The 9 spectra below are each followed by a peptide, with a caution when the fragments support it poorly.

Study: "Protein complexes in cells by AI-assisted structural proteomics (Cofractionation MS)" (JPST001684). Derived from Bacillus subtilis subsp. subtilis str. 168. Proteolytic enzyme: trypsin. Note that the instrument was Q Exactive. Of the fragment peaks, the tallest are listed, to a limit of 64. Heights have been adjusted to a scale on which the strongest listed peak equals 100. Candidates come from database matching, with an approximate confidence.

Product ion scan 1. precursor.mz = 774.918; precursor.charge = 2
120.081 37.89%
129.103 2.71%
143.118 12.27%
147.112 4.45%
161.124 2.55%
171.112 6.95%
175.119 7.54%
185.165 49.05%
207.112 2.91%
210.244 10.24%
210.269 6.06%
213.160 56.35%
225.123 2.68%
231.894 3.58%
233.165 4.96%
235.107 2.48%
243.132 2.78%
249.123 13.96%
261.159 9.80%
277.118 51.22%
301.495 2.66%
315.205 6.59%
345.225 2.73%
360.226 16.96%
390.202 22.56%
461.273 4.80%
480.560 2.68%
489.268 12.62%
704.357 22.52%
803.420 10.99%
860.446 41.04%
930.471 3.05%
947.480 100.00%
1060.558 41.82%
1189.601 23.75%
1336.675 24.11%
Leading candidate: VLFEISGVSE(+14.02)EVAR
ID confidence: possible
Alternative assignments: VLFEISGVSEE(+14.02)VAR, possible
Localization is not certain.
Neutral mass: 1547.821 Da
Fragment assignments for the first candidate:
120.081 37.89% (imm F)
129.103 2.71% (none)
143.118 12.27% (int(VA-28))
147.112 4.45% (none)
161.124 2.55% (none)
171.112 6.95% (int(VA))
175.119 7.54% (y1)
185.165 49.05% (a2)
207.112 2.91% (none)
210.244 10.24% (none)
210.269 6.06% (none)
213.160 56.35% (b2)
225.123 2.68% (int(EI-18))
231.894 3.58% (none)
233.165 4.96% (int(LF-28))
235.107 2.48% (none)
243.132 2.78% (int(EI))
249.123 13.96% (int(FE-28))
261.159 9.80% (int(LF))
277.118 51.22% (int(FE))
301.495 2.66% (none)
315.205 6.59% (none)
345.225 2.73% (y3)
360.226 16.96% (b3)
390.202 22.56% (int(LFE))
461.273 4.80% (a4)
480.560 2.68% (none)
489.268 12.62% (b4)
704.357 22.52% (y6)
803.420 10.99% (y7)
860.446 41.04% (y8)
930.471 3.05% (none)
947.480 100.00% (y9)
1060.558 41.82% (y10)
1189.601 23.75% (y11)
1336.675 24.11% (y12)

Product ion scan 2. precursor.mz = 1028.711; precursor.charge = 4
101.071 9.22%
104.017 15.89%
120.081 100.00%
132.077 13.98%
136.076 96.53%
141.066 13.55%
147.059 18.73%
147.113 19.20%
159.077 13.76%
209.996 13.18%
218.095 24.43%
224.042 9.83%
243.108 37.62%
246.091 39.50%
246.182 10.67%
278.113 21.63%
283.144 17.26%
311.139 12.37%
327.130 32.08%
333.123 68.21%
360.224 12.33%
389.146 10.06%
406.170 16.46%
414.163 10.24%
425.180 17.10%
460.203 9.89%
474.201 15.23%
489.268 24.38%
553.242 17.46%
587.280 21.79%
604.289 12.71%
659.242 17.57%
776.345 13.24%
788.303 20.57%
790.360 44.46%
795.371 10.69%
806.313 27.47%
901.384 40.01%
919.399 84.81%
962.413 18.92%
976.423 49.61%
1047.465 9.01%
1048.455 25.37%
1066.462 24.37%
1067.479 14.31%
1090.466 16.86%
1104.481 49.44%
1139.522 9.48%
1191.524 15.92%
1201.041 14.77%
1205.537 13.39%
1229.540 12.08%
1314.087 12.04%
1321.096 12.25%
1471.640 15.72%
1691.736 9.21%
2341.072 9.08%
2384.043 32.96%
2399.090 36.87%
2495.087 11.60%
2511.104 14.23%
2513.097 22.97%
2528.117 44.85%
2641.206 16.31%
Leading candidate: not identified
Neutral mass: 4110.815 Da

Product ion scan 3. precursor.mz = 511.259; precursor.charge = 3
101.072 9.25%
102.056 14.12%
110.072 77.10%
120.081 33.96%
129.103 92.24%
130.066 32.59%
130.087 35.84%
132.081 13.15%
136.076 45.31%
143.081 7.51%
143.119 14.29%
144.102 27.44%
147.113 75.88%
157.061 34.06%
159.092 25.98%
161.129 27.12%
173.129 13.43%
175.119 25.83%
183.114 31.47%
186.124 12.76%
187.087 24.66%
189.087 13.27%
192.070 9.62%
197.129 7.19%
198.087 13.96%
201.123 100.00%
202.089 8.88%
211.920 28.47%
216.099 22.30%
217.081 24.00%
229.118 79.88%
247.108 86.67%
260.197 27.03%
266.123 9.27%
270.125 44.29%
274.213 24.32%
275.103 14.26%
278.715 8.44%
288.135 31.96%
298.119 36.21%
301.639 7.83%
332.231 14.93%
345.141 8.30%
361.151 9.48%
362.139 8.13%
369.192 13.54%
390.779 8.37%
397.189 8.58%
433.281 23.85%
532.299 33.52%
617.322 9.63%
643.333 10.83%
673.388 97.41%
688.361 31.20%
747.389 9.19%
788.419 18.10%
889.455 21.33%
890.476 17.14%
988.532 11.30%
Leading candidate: EWVEVTDPE(+14.02)TGKK
ID confidence: probable
Mods: methylation on E9 | Molecular formula: C68H106N16O24 | Intensity explained: 31% | Neutral mass: 1530.755 Da
Fragment assignments:
101.072 9.25% (none)
102.056 14.12% (a1)
110.072 77.10% (none)
120.081 33.96% (none)
129.103 92.24% (y1-18)
130.066 32.59% (none)
130.087 35.84% (y1-17)
132.081 13.15% (none)
136.076 45.31% (none)
143.081 7.51% (none)
143.119 14.29% (none)
144.102 27.44% (none)
147.113 75.88% (y1)
157.061 34.06% (none)
159.092 25.98% (imm W)
161.129 27.12% (none)
173.129 13.43% (none)
175.119 25.83% (none)
183.114 31.47% (none)
186.124 12.76% (none)
187.087 24.66% (none)
189.087 13.27% (none)
192.070 9.62% (none)
197.129 7.19% (none)
198.087 13.96% (none)
201.123 100.00% (none)
202.089 8.88% (none)
211.920 28.47% (none)
216.099 22.30% (none)
217.081 24.00% (none)
229.118 79.88% (none)
247.108 86.67% (none)
260.197 27.03% (none)
266.123 9.27% (none)
270.125 44.29% (none)
274.213 24.32% (none)
275.103 14.26% (none)
278.715 8.44% (none)
288.135 31.96% (a2)
298.119 36.21% (b2-18)
301.639 7.83% (none)
332.231 14.93% (y3)
345.141 8.30% (none)
361.151 9.48% (none)
362.139 8.13% (none)
369.192 13.54% (none)
390.779 8.37% (none)
397.189 8.58% (b3-18)
433.281 23.85% (y4)
532.299 33.52% (none)
617.322 9.63% (none)
643.333 10.83% (none)
673.388 97.41% (y6)
688.361 31.20% (none)
747.389 9.19% (none)
788.419 18.10% (y7)
889.455 21.33% (y8)
890.476 17.14% (none)
988.532 11.30% (y9)

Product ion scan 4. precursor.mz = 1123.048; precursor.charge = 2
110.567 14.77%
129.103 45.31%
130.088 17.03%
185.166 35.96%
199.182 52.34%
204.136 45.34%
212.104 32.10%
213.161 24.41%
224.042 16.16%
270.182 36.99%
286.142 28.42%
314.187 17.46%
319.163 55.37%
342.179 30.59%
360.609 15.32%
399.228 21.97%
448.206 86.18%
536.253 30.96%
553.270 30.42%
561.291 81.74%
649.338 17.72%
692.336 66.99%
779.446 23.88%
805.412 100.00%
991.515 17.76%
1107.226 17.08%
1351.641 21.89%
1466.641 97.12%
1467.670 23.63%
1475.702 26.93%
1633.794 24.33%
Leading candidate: LLGGGGPNIDC[+71.0371]DASVLMLEN[+0.9840]GK
ID confidence: probable
Neutral mass: 2244.081 Da
Fragment assignments:
110.567 14.77% (none)
129.103 45.31% (y1-18)
130.088 17.03% (y1-17)
185.166 35.96% (int(VL-28))
199.182 52.34% (a2)
204.136 45.34% (y2)
212.104 32.10% (int(PN))
213.161 24.41% (int(VL))
224.042 16.16% (none)
270.182 36.99% (none)
286.142 28.42% (none)
314.187 17.46% (none)
319.163 55.37% (y3)
342.179 30.59% (none)
360.609 15.32% (none)
399.228 21.97% (none)
448.206 86.18% (y4)
536.253 30.96% (none)
553.270 30.42% (none)
561.291 81.74% (y5)
649.338 17.72% (b8-17)
692.336 66.99% (y6)
779.446 23.88% (b9)
805.412 100.00% (y7)
991.515 17.76% (y9)
1107.226 17.08% (none)
1351.641 21.89% (y12)
1466.641 97.12% (y13)
1467.670 23.63% (none)
1475.702 26.93% (none)
1633.794 24.33% (none)

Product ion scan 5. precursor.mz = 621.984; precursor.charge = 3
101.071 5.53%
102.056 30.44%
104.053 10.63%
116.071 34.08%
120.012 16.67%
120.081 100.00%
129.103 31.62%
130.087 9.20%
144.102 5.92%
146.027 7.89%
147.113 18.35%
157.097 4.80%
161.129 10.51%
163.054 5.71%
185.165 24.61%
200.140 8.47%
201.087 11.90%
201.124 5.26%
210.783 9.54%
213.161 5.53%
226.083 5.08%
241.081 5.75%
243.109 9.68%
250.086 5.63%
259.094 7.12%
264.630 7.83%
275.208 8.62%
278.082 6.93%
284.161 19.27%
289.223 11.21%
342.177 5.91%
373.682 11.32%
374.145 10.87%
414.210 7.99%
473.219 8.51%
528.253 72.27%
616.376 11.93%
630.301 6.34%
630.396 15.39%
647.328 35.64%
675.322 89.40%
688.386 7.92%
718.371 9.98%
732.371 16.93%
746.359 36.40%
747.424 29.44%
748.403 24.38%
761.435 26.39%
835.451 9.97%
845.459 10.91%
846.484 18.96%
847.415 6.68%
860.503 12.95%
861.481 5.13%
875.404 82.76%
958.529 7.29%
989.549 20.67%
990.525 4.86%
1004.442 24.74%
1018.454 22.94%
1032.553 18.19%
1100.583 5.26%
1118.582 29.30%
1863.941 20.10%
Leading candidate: RQENFAEE(+14.02)VMNQVKK
ID confidence: unlikely
Alternative assignments: RQENFAEEVMNQVK(+14.02)K, unlikely
Localization is not certain.
Neutral mass: 1862.930 Da
Fragment assignments for the first candidate:
101.071 5.53% (imm Q)
102.056 30.44% (imm E)
104.053 10.63% (imm M)
116.071 34.08% (none)
120.012 16.67% (none)
120.081 100.00% (imm F)
129.103 31.62% (y1-18)
130.087 9.20% (y1-17)
144.102 5.92% (none)
146.027 7.89% (none)
147.113 18.35% (y1)
157.097 4.80% (none)
161.129 10.51% (none)
163.054 5.71% (none)
185.165 24.61% (none)
200.140 8.47% (none)
201.087 11.90% (int(AE))
201.124 5.26% (none)
210.783 9.54% (none)
213.161 5.53% (none)
226.083 5.08% (none)
241.081 5.75% (none)
243.109 9.68% (int(NQ))
250.086 5.63% (none)
259.094 7.12% (none)
264.630 7.83% (b4(2+))
275.208 8.62% (y2)
278.082 6.93% (none)
284.161 19.27% (none)
289.223 11.21% (none)
342.177 5.91% (int(NQV))
373.682 11.32% (b6(2+))
374.145 10.87% (none)
414.210 7.99% (b3)
473.219 8.51% (int(VMNQ))
528.253 72.27% (b4)
616.376 11.93% (y5)
630.301 6.34% (none)
630.396 15.39% (none)
647.328 35.64% (a5)
675.322 89.40% (b5)
688.386 7.92% (none)
718.371 9.98% (none)
732.371 16.93% (none)
746.359 36.40% (b6)
747.424 29.44% (y6)
748.403 24.38% (none)
761.435 26.39% (none)
835.451 9.97% (none)
845.459 10.91% (none)
846.484 18.96% (y7)
847.415 6.68% (none)
860.503 12.95% (none)
861.481 5.13% (none)
875.404 82.76% (b7)
958.529 7.29% (none)
989.549 20.67% (y8)
990.525 4.86% (none)
1004.442 24.74% (none)
1018.454 22.94% (b8)
1032.553 18.19% (none)
1100.583 5.26% (y9-18)
1118.582 29.30% (y9)
1863.941 20.10% (prec)

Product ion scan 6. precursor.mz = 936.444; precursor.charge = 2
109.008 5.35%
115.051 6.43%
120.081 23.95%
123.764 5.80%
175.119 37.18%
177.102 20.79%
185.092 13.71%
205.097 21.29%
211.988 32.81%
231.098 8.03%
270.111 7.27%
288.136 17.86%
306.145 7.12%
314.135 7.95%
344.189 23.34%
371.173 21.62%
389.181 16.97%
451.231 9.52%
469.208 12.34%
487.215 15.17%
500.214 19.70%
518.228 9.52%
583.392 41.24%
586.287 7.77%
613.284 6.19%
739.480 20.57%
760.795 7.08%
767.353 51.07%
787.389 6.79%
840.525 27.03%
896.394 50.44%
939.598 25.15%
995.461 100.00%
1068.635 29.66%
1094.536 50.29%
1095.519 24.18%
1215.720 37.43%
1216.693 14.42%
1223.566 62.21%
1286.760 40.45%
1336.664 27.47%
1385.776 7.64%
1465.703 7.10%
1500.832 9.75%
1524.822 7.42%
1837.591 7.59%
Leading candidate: no confident match
Neutral mass: 1870.873 Da

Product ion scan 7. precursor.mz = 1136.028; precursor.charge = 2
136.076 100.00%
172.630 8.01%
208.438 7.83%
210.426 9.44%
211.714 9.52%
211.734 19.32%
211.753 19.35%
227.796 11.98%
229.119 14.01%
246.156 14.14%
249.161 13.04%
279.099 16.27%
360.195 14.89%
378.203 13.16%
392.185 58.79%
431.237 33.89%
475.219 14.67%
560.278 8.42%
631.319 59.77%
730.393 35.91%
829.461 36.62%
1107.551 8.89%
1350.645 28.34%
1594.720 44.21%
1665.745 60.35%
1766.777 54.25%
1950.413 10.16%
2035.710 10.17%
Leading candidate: IDYLTADEEDNYVVAQ(+0.98)ANAR
ID confidence: probable
Mods: deamidation on Q16 | Molecular formula: C97H147N25O38 | Intensity explained: 81% | Neutral mass: 2270.041 Da
Fragment assignments:
136.076 100.00% (imm Y)
172.630 8.01% (none)
208.438 7.83% (none)
210.426 9.44% (none)
211.714 9.52% (none)
211.734 19.32% (none)
211.753 19.35% (none)
227.796 11.98% (none)
229.119 14.01% (b2)
246.156 14.14% (y2)
249.161 13.04% (none)
279.099 16.27% (int(DY))
360.195 14.89% (y3)
378.203 13.16% (int(YLT))
392.185 58.79% (b3)
431.237 33.89% (y4)
475.219 14.67% (none)
560.278 8.42% (y5)
631.319 59.77% (y6)
730.393 35.91% (y7)
829.461 36.62% (y8)
1107.551 8.89% (none)
1350.645 28.34% (y12)
1594.720 44.21% (y14)
1665.745 60.35% (y15)
1766.777 54.25% (y16)
1950.413 10.16% (none)
2035.710 10.17% (none)

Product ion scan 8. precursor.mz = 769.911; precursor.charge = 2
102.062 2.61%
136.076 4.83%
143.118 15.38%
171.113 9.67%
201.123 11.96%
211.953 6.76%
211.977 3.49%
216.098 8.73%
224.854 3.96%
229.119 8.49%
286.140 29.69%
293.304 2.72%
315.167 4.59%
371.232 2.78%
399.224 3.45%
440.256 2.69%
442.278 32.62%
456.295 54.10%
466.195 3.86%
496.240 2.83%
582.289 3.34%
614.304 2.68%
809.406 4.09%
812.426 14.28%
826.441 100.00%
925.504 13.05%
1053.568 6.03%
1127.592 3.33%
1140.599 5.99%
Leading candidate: GIDLSQVPTGD(+14.02)PLGR
ID confidence: likely
Alternative assignments: GIDLSQVPTGDPLGR(+14.02), unlikely
Localization is not certain.
Neutral mass: 1537.807 Da
Fragment assignments for the first candidate:
102.062 2.61% (none)
136.076 4.83% (none)
143.118 15.38% (a2)
171.113 9.67% (b2)
201.123 11.96% (int(LS))
211.953 6.76% (none)
211.977 3.49% (none)
216.098 8.73% (int(SQ))
224.854 3.96% (none)
229.119 8.49% (int(ID))
286.140 29.69% (b3)
293.304 2.72% (none)
315.167 4.59% (int(SQV))
371.232 2.78% (a4)
399.224 3.45% (b4)
440.256 2.69% (none)
442.278 32.62% (y4)
456.295 54.10% (none)
466.195 3.86% (none)
496.240 2.83% (none)
582.289 3.34% (none)
614.304 2.68% (none)
809.406 4.09% (y8-17)
812.426 14.28% (none)
826.441 100.00% (y8)
925.504 13.05% (y9)
1053.568 6.03% (y10)
1127.592 3.33% (none)
1140.599 5.99% (y11)

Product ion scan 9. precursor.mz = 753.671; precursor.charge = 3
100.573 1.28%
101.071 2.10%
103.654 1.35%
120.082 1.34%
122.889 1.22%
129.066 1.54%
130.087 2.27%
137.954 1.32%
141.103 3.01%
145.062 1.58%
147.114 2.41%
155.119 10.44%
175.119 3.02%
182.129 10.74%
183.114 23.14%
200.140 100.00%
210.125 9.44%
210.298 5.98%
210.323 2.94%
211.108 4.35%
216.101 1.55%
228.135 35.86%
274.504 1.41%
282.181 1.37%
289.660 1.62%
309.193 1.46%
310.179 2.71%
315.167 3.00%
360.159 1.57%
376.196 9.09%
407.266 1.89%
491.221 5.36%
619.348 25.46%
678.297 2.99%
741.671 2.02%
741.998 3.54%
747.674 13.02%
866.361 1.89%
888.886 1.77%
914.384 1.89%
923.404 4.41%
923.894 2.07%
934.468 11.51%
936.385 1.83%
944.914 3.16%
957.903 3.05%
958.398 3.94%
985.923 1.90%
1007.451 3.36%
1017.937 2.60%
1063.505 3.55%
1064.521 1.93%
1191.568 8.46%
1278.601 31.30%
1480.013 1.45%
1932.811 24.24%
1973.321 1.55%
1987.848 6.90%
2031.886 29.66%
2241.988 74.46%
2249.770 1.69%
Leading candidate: QVVSAATAC(+71.04)IPFLENDDSNR plus a calcium ion in place of two protons (+37.947 Da), site not determined
ID confidence: possible
Neutral mass: 2257.991 Da
Fragment assignments:
100.573 1.28% (none)
101.071 2.10% (a1)
103.654 1.35% (none)
120.082 1.34% (imm F)
122.889 1.22% (none)
129.066 1.54% (none)
130.087 2.27% (none)
137.954 1.32% (none)
141.103 3.01% (none)
145.062 1.58% (none)
147.114 2.41% (none)
155.119 10.44% (none)
175.119 3.02% (y1)
182.129 10.74% (none)
183.114 23.14% (none)
200.140 100.00% (a2)
210.125 9.44% (b2-18)
210.298 5.98% (none)
210.323 2.94% (none)
211.108 4.35% (b2-17)
216.101 1.55% (none)
228.135 35.86% (b2)
274.504 1.41% (none)
282.181 1.37% (none)
289.660 1.62% (none)
309.193 1.46% (b3-18)
310.179 2.71% (b3-17)
315.167 3.00% (int(AATA))
360.159 1.57% (none)
376.196 9.09% (y3)
407.266 1.89% (none)
491.221 5.36% (y4)
619.348 25.46% (none)
678.297 2.99% (none)
741.671 2.02% (none)
741.998 3.54% (none)
747.674 13.02% (prec-18(3+))
866.361 1.89% (none)
888.886 1.77% (none)
914.384 1.89% (y16-18(2+))
923.404 4.41% (y16(2+))
923.894 2.07% (none)
934.468 11.51% (none)
936.385 1.83% (none)
944.914 3.16% (none)
957.903 3.05% (y17-18(2+))
958.398 3.94% (y17-17(2+))
985.923 1.90% (none)
1007.451 3.36% (none)
1017.937 2.60% (none)
1063.505 3.55% (none)
1064.521 1.93% (none)
1191.568 8.46% (none)
1278.601 31.30% (none)
1480.013 1.45% (none)
1932.811 24.24% (y17)
1973.321 1.55% (none)
1987.848 6.90% (none)
2031.886 29.66% (y18)
2241.988 74.46% (none)
2249.770 1.69% (none)